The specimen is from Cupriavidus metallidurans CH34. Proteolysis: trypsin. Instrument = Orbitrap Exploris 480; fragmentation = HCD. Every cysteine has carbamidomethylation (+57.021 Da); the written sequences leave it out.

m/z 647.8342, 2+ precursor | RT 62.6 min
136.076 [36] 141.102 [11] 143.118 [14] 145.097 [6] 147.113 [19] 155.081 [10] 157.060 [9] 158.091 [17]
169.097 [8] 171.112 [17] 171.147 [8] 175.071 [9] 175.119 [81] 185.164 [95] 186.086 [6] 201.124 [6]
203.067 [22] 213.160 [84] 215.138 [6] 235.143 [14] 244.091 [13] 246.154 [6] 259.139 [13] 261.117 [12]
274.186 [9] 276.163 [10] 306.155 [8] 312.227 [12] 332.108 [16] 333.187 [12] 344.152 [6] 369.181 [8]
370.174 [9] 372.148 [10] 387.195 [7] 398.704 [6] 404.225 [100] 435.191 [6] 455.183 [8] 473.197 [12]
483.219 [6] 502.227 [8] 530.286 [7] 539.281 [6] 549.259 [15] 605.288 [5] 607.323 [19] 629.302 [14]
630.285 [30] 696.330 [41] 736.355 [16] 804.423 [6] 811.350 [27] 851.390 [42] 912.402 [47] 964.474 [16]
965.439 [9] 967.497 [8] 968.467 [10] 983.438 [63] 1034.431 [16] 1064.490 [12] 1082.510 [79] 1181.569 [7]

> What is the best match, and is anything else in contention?
IVVATDFSEASR, very high, 99%

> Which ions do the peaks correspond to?
- 185.164: a2
- 213.160: b2
- 175.119: y1
- 1082.510: y10
- 983.438: y9
- 912.402: y8
- 696.330: y6
- 811.350: y7
- 158.091: y1-NH3
- 171.112: int VA
- 549.259: y5
- 143.118: int VA-CO
- 333.187: y3
- 1064.490: y10-H2O
- 312.227: b3
- 965.439: y9-H2O
- 1181.569: y11
- 483.219: y9-H2O++

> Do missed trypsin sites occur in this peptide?
No, none.

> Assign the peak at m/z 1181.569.
m/z 1181.569 corresponds to y11, i.e. the last 11 residues (VVATDFSEASR), charge 1+.